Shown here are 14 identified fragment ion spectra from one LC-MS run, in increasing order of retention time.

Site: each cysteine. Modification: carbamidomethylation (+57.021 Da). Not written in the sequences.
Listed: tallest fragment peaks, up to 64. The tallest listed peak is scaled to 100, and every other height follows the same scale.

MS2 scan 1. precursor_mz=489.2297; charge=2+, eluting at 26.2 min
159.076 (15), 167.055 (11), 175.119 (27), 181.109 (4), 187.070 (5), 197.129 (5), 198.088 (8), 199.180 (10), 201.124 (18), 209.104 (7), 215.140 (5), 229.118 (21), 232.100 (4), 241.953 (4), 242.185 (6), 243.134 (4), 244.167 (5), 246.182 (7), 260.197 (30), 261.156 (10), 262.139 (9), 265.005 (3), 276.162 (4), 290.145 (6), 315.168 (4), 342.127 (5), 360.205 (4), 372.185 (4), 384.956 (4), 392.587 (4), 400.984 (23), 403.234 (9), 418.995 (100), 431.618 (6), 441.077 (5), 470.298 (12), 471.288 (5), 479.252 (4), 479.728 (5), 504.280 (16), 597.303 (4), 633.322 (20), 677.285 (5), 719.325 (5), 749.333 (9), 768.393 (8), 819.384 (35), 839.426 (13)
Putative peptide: GTGEETLDR (prob. 99%)
Peak assignments:
159.076 → b2
175.119 → y1
198.088 → b3-H2O
290.145 → y2
403.234 → y3
504.280 → y4
633.322 → y5
819.384 → y7

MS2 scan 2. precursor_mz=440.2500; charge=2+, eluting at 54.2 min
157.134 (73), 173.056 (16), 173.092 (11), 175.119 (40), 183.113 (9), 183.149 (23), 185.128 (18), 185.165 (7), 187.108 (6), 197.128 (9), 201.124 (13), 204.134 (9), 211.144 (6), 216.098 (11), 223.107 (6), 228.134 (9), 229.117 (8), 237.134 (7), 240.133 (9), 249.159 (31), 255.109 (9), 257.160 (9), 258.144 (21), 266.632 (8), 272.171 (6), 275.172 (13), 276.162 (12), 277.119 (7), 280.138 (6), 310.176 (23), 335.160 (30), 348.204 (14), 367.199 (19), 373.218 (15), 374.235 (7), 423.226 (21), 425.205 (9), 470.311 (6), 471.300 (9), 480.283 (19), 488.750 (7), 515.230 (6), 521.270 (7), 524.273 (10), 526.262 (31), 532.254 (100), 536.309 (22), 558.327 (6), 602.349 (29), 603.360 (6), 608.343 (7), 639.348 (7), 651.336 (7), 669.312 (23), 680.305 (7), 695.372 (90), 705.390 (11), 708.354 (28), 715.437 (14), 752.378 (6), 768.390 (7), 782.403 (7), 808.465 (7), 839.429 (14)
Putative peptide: ALSQLGYK (prob. 99%)
Peak assignments:
157.134 → a2
185.128 → b2
310.176 → y2
367.199 → y3
480.283 → y4
608.343 → y5
695.372 → y6
808.465 → y7

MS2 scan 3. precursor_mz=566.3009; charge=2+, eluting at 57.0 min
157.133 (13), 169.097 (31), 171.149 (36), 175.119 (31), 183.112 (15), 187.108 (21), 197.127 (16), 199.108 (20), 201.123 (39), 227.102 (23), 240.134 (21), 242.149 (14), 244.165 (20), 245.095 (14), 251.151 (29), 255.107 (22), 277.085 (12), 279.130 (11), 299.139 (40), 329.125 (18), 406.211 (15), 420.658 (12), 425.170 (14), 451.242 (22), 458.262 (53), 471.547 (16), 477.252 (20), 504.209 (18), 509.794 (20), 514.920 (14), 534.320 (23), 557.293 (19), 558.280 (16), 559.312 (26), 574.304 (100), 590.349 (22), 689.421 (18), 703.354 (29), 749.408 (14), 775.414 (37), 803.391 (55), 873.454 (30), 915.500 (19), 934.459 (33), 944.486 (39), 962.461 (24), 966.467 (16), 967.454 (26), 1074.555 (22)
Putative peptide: VSAGLEPACVK selected as M+1 (prob. 99%)
Peak assignments:
169.097 → b2-H2O
187.108 → b2
240.134 → b3-H2O
242.149 → int AGL
406.211 → y3
477.252 → y4
557.293 → b6
574.304 → y5
703.354 → y6
873.454 → y8
944.486 → y9
966.467 → b10-H2O

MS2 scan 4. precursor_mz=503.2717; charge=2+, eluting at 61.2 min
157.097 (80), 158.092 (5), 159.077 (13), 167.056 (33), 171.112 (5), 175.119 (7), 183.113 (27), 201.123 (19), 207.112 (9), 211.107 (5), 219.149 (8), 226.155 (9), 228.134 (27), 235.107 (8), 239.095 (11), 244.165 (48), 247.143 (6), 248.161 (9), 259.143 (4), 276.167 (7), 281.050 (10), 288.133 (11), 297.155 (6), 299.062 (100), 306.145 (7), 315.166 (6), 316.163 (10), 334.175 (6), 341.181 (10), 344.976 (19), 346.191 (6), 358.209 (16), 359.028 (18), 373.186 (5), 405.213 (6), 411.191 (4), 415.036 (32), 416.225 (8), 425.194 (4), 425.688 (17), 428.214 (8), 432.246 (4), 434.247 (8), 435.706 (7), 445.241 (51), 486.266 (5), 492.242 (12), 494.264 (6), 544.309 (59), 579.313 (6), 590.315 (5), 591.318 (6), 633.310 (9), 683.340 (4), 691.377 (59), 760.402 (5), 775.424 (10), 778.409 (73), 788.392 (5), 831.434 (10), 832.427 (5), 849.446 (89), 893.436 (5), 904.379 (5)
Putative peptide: GVASFVSNPK (prob. 99%)
Peak assignments:
157.097 → b2
159.077 → int AS
171.112 → int VA
207.112 → int SF-CO
219.149 → int FV-CO
226.155 → y2-H2O
228.134 → b3
235.107 → int SF
244.165 → y2
247.143 → int FV
288.133 → int ASF-H2O
297.155 → b4-H2O
306.145 → int ASF
315.166 → b4
316.163 → int SFV-H2O
334.175 → int SFV
341.181 → y3-NH3
346.191 → y6^2+
358.209 → y3
405.213 → int VASF
416.225 → y8-H2O^2+
428.214 → y4-NH3
445.241 → y4
494.264 → parent-H2O^2+
544.309 → y5
691.377 → y6
760.402 → y7-H2O
778.409 → y7
831.434 → y8-H2O
832.427 → y8-NH3
849.446 → y8

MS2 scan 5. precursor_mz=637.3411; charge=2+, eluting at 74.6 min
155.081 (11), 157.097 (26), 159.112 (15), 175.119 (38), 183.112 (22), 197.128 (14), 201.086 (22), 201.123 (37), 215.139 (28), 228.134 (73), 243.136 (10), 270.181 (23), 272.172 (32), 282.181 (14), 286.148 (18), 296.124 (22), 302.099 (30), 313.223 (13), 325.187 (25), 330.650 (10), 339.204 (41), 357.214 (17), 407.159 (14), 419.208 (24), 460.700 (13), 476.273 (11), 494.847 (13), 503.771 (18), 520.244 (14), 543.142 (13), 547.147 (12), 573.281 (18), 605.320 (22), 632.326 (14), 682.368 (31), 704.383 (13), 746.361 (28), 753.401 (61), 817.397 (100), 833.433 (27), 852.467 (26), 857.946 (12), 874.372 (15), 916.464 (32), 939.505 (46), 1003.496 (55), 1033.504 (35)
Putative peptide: GVISVANNVM[Oxidation]PR selected as M+1 (prob. 99%)
Peak assignments:
157.097 → b2
175.119 → y1
270.181 → b3
272.172 → y2
339.204 → b4-H2O
357.214 → b4
419.208 → y3
632.326 → y5
682.368 → y6-CH4SO
746.361 → y6
753.401 → y7-CH4SO
817.397 → y7
852.467 → y8-CH4SO
916.464 → y8
939.505 → y9-CH4SO
1003.496 → y9

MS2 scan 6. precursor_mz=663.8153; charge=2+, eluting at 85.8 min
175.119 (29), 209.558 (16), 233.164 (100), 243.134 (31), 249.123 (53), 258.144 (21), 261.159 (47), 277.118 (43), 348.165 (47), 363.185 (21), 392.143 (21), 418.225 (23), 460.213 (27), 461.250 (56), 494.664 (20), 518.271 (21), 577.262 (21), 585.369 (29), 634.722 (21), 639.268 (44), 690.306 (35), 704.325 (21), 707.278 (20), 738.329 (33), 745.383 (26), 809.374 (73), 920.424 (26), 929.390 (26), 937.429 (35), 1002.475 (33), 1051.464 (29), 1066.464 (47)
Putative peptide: LFEQAVEM[Oxidation]SEK (prob. 99%)
Peak assignments:
233.164 → a2
249.123 → int FE-CO
258.144 → y2-H2O
261.159 → b2
277.118 → int FE
363.185 → y3
460.213 → y8-H2O^2+
518.271 → b4
639.268 → y5
738.329 → y6
809.374 → y7
937.429 → y8
1002.475 → y9-CH4SO
1051.464 → b9
1066.464 → y9

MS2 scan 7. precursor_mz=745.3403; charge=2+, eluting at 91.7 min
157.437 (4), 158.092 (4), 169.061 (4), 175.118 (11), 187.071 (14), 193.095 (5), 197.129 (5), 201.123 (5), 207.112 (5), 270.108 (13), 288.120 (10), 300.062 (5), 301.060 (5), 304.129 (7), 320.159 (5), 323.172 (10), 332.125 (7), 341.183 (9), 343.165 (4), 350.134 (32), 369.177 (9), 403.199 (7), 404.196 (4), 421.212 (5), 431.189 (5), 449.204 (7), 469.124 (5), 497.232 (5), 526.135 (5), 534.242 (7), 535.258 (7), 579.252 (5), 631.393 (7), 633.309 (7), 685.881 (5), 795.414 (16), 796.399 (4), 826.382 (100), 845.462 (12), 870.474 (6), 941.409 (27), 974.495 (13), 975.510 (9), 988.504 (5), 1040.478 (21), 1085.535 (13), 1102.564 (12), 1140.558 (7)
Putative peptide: EGYVVDPYNNYR selected as M+1 (prob. 99%)
Peak assignments:
158.092 → y1-NH3
169.061 → b2-H2O
175.118 → y1
187.071 → b2
320.159 → int GYV
332.125 → b3-H2O
350.134 → b3
431.189 → b4-H2O
449.204 → b4
826.382 → y6
941.409 → y7
1040.478 → y8

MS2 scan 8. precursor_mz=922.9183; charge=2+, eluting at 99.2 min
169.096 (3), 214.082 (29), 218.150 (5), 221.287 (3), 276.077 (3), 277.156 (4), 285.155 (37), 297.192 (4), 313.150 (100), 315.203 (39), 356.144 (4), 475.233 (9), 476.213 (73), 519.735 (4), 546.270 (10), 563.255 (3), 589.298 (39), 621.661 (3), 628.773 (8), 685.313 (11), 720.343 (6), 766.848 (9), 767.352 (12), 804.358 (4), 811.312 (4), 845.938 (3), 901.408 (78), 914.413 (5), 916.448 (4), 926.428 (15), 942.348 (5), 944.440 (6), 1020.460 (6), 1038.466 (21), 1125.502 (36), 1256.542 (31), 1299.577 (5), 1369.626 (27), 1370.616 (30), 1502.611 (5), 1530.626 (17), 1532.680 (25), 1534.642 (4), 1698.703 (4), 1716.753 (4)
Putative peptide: [Formyl]-ANVYLMSHPEEACPAK (prob. 90%)
Peak assignments:
169.096 → int PA
214.082 → b2
218.150 → y2
277.156 → int YL
285.155 → a3
297.192 → y3-H2O
313.150 → b3
315.203 → y3
356.144 → int PEE
475.233 → y4
476.213 → b4
519.735 → y9^2+
546.270 → y5
563.255 → y10^2+
589.298 → b5
628.773 → y11^2+
685.313 → y12^2+
720.343 → b6
766.848 → y13^2+
767.352 → y13^2+ isotope
804.358 → y7
901.408 → y8
914.413 → parent-NH3^2+
926.428 → b8-H2O
944.440 → b8
1020.460 → y9-H2O
1038.466 → y9
1125.502 → y10
1256.542 → y11
1299.577 → b11
1369.626 → y12
1370.616 → b12
1530.626 → b13
1532.680 → y13

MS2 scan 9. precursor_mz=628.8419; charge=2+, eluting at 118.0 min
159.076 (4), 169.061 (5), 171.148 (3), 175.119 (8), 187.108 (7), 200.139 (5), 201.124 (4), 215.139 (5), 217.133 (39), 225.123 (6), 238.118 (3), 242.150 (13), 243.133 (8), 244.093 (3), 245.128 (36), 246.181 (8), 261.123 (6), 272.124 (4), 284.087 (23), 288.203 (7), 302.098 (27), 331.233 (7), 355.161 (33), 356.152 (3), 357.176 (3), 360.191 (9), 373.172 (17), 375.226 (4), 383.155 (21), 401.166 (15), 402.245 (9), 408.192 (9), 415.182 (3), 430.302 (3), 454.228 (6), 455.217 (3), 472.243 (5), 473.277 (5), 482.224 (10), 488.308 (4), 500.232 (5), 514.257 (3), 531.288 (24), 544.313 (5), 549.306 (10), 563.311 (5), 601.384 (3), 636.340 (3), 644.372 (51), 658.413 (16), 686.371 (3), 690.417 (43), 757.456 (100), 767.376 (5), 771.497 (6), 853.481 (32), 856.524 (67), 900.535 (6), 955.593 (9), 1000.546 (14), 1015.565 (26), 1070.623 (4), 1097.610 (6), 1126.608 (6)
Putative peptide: GTPFYPYVLAK selected as M+1 (prob. 90%)
Peak assignments:
159.076 → b2
200.139 → y2-H2O
201.124 → y2-NH3
238.118 → b3-H2O
331.233 → y3
430.302 → y4
549.306 → y9^2+
690.417 → y6
853.481 → y7
1000.546 → y8
1097.610 → y9
Probable second peptide in the scan: EGDVVLLENLR (2+), giving y1 175.119, y2 288.203, b3 302.098, b4 401.166, y3 402.245, b5 500.232, y4 531.288, y5 644.372, y6 757.456, y7 856.524, y8 955.593, y9 1070.623

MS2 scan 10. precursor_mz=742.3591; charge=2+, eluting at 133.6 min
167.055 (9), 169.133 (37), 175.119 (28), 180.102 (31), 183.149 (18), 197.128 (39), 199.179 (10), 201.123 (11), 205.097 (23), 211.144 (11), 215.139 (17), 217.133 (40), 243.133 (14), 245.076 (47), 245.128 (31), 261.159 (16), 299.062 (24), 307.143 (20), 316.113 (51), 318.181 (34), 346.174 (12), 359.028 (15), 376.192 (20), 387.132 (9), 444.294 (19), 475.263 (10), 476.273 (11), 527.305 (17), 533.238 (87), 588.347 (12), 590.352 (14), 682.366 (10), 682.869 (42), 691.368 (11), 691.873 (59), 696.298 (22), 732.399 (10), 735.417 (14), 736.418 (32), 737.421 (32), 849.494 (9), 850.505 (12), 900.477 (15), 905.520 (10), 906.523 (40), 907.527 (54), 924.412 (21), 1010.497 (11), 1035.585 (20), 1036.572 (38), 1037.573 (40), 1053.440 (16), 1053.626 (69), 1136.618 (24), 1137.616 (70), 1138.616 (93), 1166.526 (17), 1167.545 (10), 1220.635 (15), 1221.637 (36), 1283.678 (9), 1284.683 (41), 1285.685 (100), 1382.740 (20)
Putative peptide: FGLLEDLYPECK (prob. 90%)
Peak assignments:
205.097 → b2
307.143 → y2
318.181 → b3
533.238 → y4
696.298 → y5
924.412 → y7

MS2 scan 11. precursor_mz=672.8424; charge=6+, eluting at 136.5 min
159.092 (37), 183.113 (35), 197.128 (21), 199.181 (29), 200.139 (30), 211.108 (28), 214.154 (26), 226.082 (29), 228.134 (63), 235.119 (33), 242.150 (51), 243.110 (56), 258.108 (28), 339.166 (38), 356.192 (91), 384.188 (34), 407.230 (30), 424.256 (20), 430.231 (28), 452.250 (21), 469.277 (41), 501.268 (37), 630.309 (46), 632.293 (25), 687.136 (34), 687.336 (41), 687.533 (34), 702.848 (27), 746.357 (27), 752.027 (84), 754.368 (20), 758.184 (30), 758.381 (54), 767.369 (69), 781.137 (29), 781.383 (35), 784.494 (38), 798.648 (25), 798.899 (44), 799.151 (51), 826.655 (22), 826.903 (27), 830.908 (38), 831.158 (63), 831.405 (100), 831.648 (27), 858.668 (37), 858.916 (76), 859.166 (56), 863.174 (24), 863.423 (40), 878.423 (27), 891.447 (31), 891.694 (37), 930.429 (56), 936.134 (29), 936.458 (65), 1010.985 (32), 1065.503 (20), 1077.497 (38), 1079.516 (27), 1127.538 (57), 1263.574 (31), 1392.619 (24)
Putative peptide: INQLLQEAGEKPLDNIPHTYHILEWFYHEAGPEK selected as M+2 (prob. 90%)
Peak assignments:
159.092 → W immonium
200.139 → a2
211.108 → b2-NH3
228.134 → b2
258.108 → int EAG
339.166 → b3-NH3
356.192 → b3
384.188 → y7^2+
430.231 → y4
452.250 → b4-NH3
469.277 → b4
501.268 → y5
630.309 → y6
632.293 → y10^2+
752.027 → y18^3+
767.369 → y7
878.423 → y14^2+
930.429 → y8
936.134 → y23^3+
1077.497 → y9
1127.538 → y18^2+
1263.574 → y10
1392.619 → y11

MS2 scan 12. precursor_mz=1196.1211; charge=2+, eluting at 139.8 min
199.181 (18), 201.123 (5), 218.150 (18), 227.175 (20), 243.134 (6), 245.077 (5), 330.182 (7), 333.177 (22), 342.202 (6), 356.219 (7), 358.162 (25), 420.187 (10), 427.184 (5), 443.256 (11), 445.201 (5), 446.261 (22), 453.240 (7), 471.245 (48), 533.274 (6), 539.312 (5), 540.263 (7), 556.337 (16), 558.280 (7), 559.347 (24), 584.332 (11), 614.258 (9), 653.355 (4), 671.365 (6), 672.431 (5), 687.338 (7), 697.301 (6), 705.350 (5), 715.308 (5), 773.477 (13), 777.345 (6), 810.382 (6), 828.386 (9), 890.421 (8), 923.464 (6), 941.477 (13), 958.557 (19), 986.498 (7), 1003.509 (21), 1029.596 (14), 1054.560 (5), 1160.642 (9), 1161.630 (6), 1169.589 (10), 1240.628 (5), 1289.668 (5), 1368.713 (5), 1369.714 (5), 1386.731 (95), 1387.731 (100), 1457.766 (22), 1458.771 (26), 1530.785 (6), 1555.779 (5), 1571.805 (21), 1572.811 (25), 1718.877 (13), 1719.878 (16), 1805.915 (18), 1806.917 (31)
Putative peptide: LLEDISFNAPEMAGQTIIIDAK selected as M+2 (prob. 99%)
Peak assignments:
199.181 → a2
201.123 → y2-NH3
218.150 → y2
227.175 → b2
243.134 → int LE
245.077 → int ED
333.177 → y3
342.202 → int IID
356.219 → b3
358.162 → int LED
420.187 → int SFNA
446.261 → y4
453.240 → b4-H2O
471.245 → b4
556.337 → a5
559.347 → y5
584.332 → b5
614.258 → int PEMAGQ
653.355 → b6-H2O
671.365 → b6
672.431 → y6
773.477 → y7
958.557 → y9
1003.509 → b9
1029.596 → y10
1160.642 → y11
1289.668 → y12
1368.713 → y13-H2O
1369.714 → y13-NH3
1386.731 → y13
1387.731 → y13 isotope
1457.766 → y14
1458.771 → y14 isotope
1571.805 → y15
1572.811 → y15 isotope
1718.877 → y16
1719.878 → y16 isotope
1805.915 → y17
1806.917 → y17 isotope

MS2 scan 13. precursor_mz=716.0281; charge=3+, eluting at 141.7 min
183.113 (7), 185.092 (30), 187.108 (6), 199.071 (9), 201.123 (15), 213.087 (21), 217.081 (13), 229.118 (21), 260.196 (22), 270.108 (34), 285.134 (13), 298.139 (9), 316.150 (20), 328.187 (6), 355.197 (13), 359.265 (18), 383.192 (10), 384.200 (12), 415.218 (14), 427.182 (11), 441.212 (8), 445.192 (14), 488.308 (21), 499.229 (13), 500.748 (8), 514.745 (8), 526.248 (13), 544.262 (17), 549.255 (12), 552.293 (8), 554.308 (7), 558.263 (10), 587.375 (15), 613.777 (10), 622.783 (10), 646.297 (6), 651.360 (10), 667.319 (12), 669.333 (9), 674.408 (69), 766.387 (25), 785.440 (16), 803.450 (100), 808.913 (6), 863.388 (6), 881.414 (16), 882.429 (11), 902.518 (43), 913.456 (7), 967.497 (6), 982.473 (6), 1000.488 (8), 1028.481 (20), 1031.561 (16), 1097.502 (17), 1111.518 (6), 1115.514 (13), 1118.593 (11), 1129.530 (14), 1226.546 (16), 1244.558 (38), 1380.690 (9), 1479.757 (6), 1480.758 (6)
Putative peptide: DPGIFHVDFSEVESVEVIK (prob. 99%)
Peak assignments:
185.092 → a2
187.108 → int SV
199.071 → int SE-H2O
201.123 → int EV-CO
213.087 → b2
217.081 → int SE
229.118 → int EV
260.196 → y2
270.108 → b3
285.134 → int FH
298.139 → int SEV-H2O
316.150 → int SEV
328.187 → int VEV
355.197 → a4
359.265 → y3
383.192 → b4
384.200 → int FHV
415.218 → int VESV
441.212 → b8^2+
445.192 → int SEVE
488.308 → y4
499.229 → int FHVD
514.745 → b9^2+
549.255 → b10-H2O^2+
552.293 → int PGIFH
558.263 → b10^2+
587.375 → y5
613.777 → b11-H2O^2+
622.783 → b11^2+
651.360 → int PGIFHV
667.319 → b6
674.408 → y6
766.387 → b7
785.440 → y7-H2O
803.450 → y7
808.913 → y14^2+
881.414 → b8
902.518 → y8
967.497 → y17^2+
1000.488 → b18^2+
1028.481 → b9
1031.561 → y9
1097.502 → b10-H2O
1115.514 → b10
1118.593 → y10
1226.546 → b11-H2O
1244.558 → b11
1380.690 → y12
1479.757 → y13
1480.758 → y13 isotope

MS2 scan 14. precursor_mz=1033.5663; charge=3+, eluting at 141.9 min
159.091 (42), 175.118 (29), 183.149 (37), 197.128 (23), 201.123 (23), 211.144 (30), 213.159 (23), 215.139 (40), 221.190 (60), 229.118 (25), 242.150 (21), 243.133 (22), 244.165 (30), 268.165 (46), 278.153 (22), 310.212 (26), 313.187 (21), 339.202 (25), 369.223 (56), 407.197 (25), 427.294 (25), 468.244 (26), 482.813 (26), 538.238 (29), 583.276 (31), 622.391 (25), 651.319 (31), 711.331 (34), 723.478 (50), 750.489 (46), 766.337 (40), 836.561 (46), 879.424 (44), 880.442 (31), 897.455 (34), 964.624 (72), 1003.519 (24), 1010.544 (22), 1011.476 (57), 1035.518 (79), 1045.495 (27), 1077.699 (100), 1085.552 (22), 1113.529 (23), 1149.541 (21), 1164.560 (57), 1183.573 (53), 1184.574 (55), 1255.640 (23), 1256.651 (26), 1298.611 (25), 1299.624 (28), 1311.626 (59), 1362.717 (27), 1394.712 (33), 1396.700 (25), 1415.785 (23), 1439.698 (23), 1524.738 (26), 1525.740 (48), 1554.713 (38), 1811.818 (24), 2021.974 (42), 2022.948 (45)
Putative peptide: LTIKPVAIQIPLGAEDQFEGVIDLMEMK (prob. 90%)
Peak assignments:
183.149 → int IP-CO
197.128 → b2-H2O
201.123 → int ID-CO
211.144 → int IP
213.159 → int VI
215.139 → b2
229.118 → int ID
242.150 → int IQ
268.165 → int PVA
278.153 → y2
310.212 → b3-H2O
313.187 → int AIQ
339.202 → int QIP
407.197 → y3
468.244 → int PLGAE
482.813 → b9^2+
538.238 → y4
622.391 → int PVAIQI
651.319 → y5
711.331 → y12-H2O^2+
723.478 → b7
766.337 → y6
836.561 → b8
879.424 → y7
964.624 → b9
1011.476 → y18^2+
1035.518 → y9
1077.699 → b10
1164.560 → y10
1311.626 → y11
1439.698 → y12
1554.713 → y13
1811.818 → y16
2021.974 → y18

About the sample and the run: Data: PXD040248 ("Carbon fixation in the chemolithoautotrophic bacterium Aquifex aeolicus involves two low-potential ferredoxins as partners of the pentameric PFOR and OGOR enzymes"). Source species: Aquifex aeolicus. Sample conditions: strain: VF5; material: cells; medium: SME mineral medium with thiosulfate under H2/CO2; time: late exponential phase; extract: total protein extract (5% SDS), S-Trap digestion. Peptides were generated by digestion with trypsin. How were the spectra acquired? On Q Exactive, using HCD.